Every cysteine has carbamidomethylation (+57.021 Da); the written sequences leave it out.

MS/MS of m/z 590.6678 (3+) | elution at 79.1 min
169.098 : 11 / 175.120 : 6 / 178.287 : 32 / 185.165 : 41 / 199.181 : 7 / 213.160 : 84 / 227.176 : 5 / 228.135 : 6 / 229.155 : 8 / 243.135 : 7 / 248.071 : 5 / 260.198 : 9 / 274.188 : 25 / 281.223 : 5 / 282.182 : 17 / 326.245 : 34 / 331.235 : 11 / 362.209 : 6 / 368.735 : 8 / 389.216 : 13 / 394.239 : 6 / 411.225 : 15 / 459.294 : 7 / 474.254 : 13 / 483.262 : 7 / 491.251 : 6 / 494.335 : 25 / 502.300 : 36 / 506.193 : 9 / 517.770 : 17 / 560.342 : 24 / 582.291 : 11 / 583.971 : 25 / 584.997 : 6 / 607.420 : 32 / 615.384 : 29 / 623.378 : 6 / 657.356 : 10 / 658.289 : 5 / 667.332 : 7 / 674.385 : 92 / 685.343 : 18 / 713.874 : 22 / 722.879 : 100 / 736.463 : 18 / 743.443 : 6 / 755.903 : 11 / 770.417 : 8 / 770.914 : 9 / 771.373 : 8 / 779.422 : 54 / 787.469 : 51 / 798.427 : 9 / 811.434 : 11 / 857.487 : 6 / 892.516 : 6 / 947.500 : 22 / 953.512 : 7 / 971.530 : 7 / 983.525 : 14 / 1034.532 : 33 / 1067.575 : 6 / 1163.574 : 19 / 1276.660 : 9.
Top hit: VLLPAIESCINTQALK 99%
Modifications: only the fixed ones
Precursor error: +3.3 ppm
Intensity explained: 73%
Bond coverage: 12 of 15
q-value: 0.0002
Protein match: N-acetylglucosamine repressor (nagC, P0AF22)
Protein positions: 350-365
Peak annotations: 169.10 (int PA); 185.17 (a2); 199.18 (int LL-CO); 213.16 (b2); 227.18 (int LL); 228.14 (int IN); 243.14 (int IE); 248.07 (int SC); 260.20 (y2); 282.18 (int LPA); 326.25 (b3); 331.24 (y3); 394.24 (y7 2+); 411.23 (int PAIE); 459.29 (y4); 474.25 (y8 2+); 494.34 (b5); 517.77 (y9 2+); 560.34 (y5); 582.29 (y10 2+); 585.00 (prec-NH3 3+); 607.42 (b6); 657.36 (y6-NH3); 658.29 (int PAIESC); 674.39 (y6); 713.87 (y13-H2O 2+); 722.88 (y13 2+); 736.46 (b7); 770.42 (y14-H2O 2+); 770.91 (y14-NH3 2+); 779.42 (y14 2+); 787.47 (y7); 947.50 (y8); 983.53 (b9); 1034.53 (y9); 1163.57 (y10); 1276.66 (y11)

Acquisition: Sample organism: Escherichia coli. Peptides were produced with trypsin as the protease. MS2 spectra: HCD, acquired on Orbitrap Fusion Lumos.